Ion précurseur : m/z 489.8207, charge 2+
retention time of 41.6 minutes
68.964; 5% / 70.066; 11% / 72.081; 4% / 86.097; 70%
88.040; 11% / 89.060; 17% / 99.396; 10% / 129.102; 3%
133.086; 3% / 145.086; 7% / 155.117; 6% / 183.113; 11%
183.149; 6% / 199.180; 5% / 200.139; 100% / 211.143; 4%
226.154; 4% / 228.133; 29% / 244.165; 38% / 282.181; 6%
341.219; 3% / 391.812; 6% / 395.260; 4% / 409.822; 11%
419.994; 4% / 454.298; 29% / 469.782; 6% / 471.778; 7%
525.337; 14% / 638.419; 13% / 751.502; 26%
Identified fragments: y2 +PK 244.165; y6 638.419; y7 +I 751.502; b2 +NI 228.133; b3 +I 341.219; b4 +I 454.298; b5 +A 525.337; y1-18 129.102; y2-18 226.154; a2 200.139; int(PL-28) 183.149; int(PL) 211.143; int(IAP) 282.181; imm. P 70.066; imm. L/I 86.097
Peptide matches: {"NIIIAPLPK": "85%"}
Elemental formula: C47H83N11O11 | Calculated monoisotopic mass: 977.6274 Da | Mass error: -0.5 ppm | Bond coverage: 5 of 8

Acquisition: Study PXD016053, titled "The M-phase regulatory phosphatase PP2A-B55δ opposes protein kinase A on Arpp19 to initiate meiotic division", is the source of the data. Source organism: Xenopus laevis. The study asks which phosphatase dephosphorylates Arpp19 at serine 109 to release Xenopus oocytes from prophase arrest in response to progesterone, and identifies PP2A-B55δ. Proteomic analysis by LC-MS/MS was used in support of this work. Proteins were digested with trypsin. Spectrometer: Q Exactive Plus.